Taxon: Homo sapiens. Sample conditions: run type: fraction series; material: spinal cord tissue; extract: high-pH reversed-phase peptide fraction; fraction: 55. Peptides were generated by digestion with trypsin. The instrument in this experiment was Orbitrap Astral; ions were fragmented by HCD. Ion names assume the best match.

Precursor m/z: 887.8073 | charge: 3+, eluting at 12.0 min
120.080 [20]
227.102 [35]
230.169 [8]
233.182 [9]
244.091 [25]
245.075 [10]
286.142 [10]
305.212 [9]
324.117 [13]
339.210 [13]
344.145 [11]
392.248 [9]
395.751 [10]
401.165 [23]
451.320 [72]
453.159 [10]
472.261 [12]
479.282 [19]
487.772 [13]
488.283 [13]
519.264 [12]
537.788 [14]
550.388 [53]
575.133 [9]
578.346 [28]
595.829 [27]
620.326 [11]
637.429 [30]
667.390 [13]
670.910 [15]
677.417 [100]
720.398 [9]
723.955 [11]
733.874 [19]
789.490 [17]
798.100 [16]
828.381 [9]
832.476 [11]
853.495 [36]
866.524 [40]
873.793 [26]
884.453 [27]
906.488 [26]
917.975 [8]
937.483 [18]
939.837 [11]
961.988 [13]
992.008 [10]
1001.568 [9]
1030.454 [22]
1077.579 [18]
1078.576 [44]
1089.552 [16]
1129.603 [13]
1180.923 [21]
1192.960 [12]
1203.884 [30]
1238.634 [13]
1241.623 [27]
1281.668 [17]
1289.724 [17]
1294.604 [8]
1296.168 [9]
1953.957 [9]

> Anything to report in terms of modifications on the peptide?
Yes, the peptide has a TMTpro tag on the N-terminus and a TMTpro tag on K19.

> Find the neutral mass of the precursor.
2660.400 Da, found by subtracting 1.00728 from the m/z and multiplying the difference by 3.

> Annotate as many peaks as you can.
b4 = 677.42, y1 = 451.32, y2 = 550.39, y5 = 853.50, y3 = 637.43, b3 = 578.35, LDDG internal = 401.17, immonium F = 120.08, b2 = 479.28, b8 = 1077.58, b10 = 1289.72, y7 = 1129.60, LDD internal = 344.15, DGL internal = 286.14, cleaved tag = 305.21, b1 = 392.25

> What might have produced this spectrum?
[+304.2071]-SSVVLDDGLVQDEFSESVK[+304.2071]
Certainty: very strong, 99%

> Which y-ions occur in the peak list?
y1, y2, y3, y5 and y7.